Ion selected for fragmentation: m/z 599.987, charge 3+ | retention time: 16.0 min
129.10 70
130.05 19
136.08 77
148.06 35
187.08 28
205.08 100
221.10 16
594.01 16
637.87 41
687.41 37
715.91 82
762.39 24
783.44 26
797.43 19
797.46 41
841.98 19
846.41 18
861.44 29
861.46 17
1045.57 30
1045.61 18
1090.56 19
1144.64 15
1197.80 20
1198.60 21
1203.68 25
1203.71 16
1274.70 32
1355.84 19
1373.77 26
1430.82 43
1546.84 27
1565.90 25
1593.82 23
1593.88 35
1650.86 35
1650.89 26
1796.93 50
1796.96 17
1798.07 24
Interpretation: KTPDKVNHAVLAVGYGE 90%
Modifications: none
Molecular formula: C80H128N22O25
Matched intensity: 47%
Backbone bonds with an ion: 7 of 16
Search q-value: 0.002
Taxon: Homo sapiens
Measured neutral mass: 1796.939 Da
Residues whose order the peaks leave open: K1-N7, H8-L11
Fragment matches:
y2+: 205.08
b7+: 783.44
b11+: 1203.68
b12+: 1274.70
b12++: 637.87
b13+: 1373.77
b13++: 687.41
b14+: 1430.82
b14++: 715.91
b15+: 1593.88
b15++: 797.46
b16+: 1650.89
imm(Y): 136.08

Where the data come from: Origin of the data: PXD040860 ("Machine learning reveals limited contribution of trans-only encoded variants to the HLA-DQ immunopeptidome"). organism=Homo sapiens. Sample details: run type: fraction series; strain: IHW09043; material: HLA-homozygous B lymphoblastoid cells; medium: RPMI with 15% fetal bovine serum and sodium pyruvate; extract: HLA-DQ-bound peptides (SPVL3 antibody affinity eluate); fraction: RP-HPLC fraction 19. Digestion protocol: none (no protease). Mass spectrometer used: TripleTOF 5600.